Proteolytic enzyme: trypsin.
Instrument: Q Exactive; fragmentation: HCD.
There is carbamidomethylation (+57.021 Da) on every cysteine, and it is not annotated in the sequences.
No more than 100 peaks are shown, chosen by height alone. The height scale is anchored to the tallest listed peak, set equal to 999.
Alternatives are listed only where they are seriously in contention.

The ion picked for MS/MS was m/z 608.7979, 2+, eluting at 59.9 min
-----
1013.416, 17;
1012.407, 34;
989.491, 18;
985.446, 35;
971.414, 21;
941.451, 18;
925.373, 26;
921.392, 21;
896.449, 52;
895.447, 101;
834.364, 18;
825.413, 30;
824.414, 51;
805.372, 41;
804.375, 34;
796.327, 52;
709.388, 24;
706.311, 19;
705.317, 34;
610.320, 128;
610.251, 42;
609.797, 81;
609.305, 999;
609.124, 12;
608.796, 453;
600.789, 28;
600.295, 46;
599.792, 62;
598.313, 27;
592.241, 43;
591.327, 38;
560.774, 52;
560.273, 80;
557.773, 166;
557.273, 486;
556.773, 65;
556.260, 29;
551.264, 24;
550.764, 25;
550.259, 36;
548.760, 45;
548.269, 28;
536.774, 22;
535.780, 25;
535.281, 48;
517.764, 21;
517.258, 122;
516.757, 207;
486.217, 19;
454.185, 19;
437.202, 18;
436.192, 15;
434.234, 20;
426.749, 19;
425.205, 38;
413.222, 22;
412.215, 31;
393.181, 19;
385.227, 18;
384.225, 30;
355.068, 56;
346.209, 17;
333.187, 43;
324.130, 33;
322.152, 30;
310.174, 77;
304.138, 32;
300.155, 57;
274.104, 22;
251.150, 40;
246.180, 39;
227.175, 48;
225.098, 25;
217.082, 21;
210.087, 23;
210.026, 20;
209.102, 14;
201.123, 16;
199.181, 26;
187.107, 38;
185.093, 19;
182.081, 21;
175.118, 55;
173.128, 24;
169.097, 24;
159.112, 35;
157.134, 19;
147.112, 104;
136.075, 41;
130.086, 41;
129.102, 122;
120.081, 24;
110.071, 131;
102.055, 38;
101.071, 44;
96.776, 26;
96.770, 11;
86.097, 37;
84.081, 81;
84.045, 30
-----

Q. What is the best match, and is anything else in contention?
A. PSHADATYQVK
Probability correct: 0.99

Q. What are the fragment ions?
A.
m/z 147.112: y1
m/z 246.180: y2
m/z 709.388: y6
m/z 824.414: y7
m/z 895.447: y8
m/z 516.757: y9++
m/z 560.273: y10++
m/z 185.093: b2
m/z 322.152: b3
m/z 393.181: b4
m/z 971.414: b9
m/z 486.217: b9++
m/z 129.102: y1-H2O
m/z 130.086: y1-NH3
m/z 304.138: b3-H2O
m/z 599.792: prec-H2O++
m/z 608.796: prec++
m/z 324.130: int HAD
m/z 84.045: immonium Q-NH3
m/z 84.081: immonium K-NH3
m/z 101.071: immonium Q
m/z 110.071: immonium H
m/z 136.075: immonium Y
m/z 517.258: y9++ 13C
m/z 517.764: y9++ 13C2
m/z 560.774: y10++ 13C
m/z 600.295: prec-H2O++ 13C
m/z 825.413: y7 13C
m/z 896.449: y8 13C

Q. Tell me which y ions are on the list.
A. y1, y2, y6, y7, y8, y9 and y10.

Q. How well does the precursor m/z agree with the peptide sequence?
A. With a calculated m/z of 608.8015, the error comes to -5.9 ppm.

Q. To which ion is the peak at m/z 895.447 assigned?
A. m/z 895.447, ion y8, the last 8 residues (ADATYQVK), charge 1+.

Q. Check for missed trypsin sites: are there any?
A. It has none.